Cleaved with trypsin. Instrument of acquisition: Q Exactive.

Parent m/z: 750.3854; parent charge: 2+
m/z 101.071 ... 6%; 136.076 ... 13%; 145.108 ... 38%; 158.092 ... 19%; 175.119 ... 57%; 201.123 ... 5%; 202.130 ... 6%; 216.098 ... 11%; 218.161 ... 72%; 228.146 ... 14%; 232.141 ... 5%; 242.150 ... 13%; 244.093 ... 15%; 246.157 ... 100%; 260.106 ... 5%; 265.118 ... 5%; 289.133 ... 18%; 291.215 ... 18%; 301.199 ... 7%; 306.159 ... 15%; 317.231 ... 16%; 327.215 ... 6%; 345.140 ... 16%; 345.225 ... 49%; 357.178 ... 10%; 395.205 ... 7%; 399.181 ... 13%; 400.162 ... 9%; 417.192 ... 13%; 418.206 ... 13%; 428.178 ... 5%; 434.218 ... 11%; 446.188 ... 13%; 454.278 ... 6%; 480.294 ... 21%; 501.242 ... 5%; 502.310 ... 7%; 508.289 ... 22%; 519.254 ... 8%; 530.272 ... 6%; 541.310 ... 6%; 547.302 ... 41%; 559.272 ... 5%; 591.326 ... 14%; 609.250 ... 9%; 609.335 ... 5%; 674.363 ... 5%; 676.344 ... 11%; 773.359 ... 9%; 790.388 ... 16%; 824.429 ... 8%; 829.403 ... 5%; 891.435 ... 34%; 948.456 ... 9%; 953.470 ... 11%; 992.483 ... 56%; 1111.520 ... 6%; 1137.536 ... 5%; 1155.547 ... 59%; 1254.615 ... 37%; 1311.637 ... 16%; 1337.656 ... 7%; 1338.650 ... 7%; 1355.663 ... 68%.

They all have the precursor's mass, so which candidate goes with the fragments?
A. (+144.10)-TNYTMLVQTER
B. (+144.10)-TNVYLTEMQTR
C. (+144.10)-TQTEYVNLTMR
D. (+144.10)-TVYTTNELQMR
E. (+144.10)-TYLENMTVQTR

(+144.10)-TVYTTNELQMR, labeled D.

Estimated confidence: 99%
Fragment annotation:
mz,ion
101.071,imm(Q)
136.076,imm(Y)
145.108,cleaved tag
158.092,y1-NH3
175.119,y1
216.098,TN internal
218.161,a1
242.150,LQ internal
244.093,NE internal
246.157,b1
260.106,QM internal
265.118,YT internal
289.133,y2-NH3
306.159,y2
317.231,a2
327.215,b2-H2O
345.140,TNE internal
345.225,b2
357.178,NEL internal
417.192,y3-NH3
434.218,y3
446.188,TTNE internal
480.294,a3
508.289,b3
530.272,y4-NH3
547.302,y4
591.326,b4-H2O
609.335,b4
676.344,y5
773.359,y6-NH3
790.388,y6
824.429,b6
891.435,y7
953.470,b7
992.483,y8
1137.536,y9-H2O
1155.547,y9
1254.615,y10